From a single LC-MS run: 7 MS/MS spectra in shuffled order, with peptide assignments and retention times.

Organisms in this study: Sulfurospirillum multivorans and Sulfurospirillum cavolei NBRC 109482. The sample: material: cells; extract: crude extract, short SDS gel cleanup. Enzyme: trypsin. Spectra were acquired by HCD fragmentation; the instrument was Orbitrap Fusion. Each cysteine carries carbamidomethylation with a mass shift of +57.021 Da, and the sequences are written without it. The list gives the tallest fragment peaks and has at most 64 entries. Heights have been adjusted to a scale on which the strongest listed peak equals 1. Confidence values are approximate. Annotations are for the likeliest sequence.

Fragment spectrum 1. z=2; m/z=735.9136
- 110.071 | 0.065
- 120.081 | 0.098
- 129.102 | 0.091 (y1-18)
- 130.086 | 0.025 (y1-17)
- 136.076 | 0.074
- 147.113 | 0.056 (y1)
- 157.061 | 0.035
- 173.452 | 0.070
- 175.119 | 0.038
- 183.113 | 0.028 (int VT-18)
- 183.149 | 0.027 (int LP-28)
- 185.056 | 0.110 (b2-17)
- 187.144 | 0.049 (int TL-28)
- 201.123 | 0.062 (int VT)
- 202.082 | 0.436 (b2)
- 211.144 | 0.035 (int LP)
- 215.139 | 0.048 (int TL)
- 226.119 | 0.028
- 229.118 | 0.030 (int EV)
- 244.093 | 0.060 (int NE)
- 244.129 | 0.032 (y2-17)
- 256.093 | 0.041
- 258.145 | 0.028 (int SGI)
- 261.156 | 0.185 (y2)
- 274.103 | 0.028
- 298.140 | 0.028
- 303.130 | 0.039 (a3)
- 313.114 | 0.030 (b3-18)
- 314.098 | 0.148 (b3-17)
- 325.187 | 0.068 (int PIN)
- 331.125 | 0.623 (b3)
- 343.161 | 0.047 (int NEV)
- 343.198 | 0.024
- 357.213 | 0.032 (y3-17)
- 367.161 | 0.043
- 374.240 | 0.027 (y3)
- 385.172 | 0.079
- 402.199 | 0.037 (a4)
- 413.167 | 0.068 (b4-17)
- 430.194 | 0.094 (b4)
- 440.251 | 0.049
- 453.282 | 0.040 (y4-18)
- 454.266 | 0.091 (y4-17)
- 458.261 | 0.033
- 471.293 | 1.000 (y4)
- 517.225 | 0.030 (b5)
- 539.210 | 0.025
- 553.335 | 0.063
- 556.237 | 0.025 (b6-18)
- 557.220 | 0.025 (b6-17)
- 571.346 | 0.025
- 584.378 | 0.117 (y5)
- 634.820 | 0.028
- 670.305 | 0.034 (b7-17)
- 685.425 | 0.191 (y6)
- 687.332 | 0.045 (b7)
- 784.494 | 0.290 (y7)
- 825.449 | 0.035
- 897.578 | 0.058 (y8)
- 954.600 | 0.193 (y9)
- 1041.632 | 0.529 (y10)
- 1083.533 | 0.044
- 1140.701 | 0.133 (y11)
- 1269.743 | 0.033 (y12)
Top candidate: SNEVSGIVTLPINK 0.99
Eluted at 54.2 min

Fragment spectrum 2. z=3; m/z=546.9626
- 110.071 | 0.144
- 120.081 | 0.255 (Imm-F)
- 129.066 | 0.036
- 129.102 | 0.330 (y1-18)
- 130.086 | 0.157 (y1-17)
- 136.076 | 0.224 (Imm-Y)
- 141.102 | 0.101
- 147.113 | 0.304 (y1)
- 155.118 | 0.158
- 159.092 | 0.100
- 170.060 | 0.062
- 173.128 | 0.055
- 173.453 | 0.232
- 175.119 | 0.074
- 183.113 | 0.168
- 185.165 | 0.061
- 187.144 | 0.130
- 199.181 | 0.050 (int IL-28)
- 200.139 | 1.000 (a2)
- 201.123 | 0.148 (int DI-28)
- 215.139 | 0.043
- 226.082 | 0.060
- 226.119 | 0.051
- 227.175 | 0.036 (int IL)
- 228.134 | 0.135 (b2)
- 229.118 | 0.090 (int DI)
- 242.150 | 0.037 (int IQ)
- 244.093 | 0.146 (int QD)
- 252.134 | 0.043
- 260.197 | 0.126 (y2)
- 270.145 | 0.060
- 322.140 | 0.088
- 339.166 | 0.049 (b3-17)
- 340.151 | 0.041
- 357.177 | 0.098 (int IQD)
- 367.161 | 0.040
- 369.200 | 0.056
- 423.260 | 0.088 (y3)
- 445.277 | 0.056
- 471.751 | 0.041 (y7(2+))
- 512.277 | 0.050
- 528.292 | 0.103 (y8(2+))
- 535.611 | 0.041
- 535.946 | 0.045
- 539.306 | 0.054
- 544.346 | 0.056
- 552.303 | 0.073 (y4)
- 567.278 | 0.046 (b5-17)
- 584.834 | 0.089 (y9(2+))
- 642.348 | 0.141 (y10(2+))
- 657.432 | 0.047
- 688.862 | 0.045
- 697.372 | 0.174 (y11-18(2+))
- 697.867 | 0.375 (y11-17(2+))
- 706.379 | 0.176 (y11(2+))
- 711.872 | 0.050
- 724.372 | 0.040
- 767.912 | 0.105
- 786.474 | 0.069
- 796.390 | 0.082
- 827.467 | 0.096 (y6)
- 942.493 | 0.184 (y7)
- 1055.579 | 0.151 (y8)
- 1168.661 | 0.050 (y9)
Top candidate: NIQDILDKFEYLK 0.99
Eluted at 78.1 min

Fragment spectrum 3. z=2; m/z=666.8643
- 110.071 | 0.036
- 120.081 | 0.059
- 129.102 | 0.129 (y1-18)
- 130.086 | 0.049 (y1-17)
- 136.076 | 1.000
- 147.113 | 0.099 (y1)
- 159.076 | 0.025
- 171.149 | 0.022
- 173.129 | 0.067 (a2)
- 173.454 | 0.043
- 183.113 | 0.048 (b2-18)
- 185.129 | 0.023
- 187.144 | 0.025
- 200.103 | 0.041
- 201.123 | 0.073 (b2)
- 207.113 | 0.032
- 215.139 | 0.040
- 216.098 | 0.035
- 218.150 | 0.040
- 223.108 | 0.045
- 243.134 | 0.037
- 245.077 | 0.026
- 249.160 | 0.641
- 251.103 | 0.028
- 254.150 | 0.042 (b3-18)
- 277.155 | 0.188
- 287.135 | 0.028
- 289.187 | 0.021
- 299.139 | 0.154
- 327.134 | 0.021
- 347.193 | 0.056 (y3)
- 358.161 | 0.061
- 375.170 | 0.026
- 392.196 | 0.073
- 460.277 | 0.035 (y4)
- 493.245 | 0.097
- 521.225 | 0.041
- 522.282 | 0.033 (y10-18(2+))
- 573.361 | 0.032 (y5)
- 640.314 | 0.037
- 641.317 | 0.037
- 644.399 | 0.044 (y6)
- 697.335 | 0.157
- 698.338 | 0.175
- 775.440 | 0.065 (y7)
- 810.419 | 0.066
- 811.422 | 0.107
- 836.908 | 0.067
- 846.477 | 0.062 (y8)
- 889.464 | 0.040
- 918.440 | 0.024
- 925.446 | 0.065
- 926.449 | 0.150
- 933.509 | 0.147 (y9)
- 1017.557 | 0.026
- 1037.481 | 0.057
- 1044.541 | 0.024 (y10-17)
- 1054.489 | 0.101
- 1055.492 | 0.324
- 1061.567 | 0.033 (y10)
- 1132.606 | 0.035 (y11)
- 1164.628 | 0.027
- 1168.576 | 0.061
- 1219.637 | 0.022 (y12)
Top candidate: LSAQSAMALIAEK 0.99
Eluted at 58.9 min

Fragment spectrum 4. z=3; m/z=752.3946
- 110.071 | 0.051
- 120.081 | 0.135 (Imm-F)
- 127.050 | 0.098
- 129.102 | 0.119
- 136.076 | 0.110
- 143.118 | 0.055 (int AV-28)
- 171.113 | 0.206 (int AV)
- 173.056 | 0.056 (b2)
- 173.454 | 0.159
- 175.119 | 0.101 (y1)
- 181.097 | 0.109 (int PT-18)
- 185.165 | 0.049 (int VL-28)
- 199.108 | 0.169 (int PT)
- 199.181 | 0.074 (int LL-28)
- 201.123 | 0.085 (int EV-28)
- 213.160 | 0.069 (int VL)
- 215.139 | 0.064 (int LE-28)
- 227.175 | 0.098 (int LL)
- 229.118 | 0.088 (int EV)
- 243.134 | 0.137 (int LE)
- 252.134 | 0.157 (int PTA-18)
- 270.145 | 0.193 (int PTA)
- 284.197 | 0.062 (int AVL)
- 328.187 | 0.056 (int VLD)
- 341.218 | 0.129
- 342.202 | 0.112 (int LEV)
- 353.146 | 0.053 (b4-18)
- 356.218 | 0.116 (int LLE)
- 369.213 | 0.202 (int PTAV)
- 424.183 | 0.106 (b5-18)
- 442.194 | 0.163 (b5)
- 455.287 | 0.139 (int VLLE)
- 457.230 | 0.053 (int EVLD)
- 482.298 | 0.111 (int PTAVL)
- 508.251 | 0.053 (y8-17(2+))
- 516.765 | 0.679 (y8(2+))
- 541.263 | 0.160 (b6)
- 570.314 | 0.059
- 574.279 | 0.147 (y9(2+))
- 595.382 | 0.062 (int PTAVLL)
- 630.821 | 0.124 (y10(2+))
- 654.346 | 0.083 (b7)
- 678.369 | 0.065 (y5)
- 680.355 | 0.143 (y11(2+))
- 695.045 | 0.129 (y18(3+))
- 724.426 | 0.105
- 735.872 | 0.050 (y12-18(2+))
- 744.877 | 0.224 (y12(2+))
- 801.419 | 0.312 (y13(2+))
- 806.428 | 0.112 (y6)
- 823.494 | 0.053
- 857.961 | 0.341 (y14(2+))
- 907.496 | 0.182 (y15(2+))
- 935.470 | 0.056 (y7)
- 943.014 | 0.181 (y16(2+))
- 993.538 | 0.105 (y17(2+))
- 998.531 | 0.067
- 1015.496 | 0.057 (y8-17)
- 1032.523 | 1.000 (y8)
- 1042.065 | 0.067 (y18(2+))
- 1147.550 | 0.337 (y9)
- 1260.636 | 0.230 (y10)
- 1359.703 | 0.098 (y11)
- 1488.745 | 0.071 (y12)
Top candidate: GDPTAVLLEVLDPEQNNKFR 0.99
Eluted at 79.9 min

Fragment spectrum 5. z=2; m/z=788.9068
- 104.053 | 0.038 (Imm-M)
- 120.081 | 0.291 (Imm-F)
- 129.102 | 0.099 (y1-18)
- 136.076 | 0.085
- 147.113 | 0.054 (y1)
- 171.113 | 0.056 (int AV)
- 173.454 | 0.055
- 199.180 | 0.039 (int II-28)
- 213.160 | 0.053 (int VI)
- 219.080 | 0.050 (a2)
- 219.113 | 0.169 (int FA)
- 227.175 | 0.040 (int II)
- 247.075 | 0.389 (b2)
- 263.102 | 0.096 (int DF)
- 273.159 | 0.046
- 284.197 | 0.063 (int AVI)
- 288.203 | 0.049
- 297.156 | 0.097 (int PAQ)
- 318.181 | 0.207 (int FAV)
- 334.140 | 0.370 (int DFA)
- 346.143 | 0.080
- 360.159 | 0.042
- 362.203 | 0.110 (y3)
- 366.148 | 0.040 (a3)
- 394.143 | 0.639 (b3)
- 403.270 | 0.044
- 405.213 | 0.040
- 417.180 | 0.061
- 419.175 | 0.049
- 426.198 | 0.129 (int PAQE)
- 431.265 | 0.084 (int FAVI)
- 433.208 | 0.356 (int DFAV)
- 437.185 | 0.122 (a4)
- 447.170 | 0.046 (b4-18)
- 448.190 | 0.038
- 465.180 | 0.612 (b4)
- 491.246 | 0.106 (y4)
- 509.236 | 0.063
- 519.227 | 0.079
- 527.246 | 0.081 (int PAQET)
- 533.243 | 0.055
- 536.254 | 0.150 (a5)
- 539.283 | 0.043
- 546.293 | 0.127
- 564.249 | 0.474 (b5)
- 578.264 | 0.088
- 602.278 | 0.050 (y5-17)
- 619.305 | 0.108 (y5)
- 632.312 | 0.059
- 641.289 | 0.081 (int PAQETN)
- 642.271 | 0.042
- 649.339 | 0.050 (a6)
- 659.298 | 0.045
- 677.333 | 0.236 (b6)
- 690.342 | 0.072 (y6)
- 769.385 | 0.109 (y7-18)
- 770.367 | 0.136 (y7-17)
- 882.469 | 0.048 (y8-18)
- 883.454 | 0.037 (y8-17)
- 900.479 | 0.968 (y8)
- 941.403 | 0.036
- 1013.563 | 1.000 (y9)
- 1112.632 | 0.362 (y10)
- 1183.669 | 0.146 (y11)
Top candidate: MDFAVIIPAQETNK 0.99
Eluted at 62.6 min

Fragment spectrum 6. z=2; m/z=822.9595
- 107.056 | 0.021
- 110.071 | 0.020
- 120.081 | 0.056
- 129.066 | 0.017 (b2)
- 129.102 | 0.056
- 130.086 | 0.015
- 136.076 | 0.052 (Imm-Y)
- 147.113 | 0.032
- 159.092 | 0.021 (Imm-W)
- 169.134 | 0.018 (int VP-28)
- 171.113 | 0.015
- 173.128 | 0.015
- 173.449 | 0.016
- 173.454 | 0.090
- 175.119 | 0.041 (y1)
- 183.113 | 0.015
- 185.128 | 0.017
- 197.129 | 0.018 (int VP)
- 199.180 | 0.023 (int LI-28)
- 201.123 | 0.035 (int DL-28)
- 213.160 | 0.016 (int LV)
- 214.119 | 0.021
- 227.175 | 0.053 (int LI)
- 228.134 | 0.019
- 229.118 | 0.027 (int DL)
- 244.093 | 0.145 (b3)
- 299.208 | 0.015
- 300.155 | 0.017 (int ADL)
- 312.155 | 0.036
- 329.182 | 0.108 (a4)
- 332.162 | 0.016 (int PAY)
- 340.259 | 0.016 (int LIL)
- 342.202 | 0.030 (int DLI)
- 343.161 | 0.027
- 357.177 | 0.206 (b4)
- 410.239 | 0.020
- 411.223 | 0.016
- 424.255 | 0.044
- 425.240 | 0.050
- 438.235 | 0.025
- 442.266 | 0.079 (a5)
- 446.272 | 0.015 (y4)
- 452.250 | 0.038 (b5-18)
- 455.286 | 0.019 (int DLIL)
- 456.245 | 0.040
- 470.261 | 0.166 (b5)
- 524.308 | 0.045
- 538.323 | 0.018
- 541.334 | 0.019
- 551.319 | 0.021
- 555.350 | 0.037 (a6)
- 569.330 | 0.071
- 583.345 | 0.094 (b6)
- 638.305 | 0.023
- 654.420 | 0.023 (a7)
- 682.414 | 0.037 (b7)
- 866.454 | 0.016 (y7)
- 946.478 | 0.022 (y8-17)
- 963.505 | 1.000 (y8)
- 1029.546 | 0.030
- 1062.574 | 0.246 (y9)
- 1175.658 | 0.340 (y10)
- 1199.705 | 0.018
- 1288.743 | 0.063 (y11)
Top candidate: GADLILVPAYWGTLR 0.99
Eluted at 82.4 min

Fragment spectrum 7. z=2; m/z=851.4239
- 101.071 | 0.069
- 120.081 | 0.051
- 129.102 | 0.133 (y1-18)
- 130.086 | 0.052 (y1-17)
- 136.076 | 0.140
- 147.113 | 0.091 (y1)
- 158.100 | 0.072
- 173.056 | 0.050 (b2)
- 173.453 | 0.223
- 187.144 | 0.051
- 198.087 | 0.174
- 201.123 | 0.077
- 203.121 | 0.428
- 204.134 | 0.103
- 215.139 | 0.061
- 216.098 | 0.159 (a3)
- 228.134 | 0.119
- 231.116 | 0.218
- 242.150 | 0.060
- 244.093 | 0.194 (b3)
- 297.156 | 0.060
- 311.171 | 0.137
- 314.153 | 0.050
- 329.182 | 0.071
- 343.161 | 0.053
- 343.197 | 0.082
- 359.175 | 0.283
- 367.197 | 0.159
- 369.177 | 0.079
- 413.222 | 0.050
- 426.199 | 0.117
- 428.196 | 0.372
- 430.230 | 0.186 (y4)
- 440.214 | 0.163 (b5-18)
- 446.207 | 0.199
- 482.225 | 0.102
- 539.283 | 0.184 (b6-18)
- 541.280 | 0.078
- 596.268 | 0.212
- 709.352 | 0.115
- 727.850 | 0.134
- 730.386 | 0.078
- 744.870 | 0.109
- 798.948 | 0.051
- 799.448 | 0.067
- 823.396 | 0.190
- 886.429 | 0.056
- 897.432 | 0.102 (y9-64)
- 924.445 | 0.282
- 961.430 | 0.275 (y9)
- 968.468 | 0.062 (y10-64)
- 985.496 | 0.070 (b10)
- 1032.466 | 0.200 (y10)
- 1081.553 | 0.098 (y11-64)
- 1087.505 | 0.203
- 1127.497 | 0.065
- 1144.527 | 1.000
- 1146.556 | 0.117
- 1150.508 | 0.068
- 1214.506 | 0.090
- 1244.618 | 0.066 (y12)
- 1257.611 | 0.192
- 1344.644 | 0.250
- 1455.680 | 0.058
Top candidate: DGALTVIAPM(ox)EGTPADK 0.99
Eluted at 48.9 min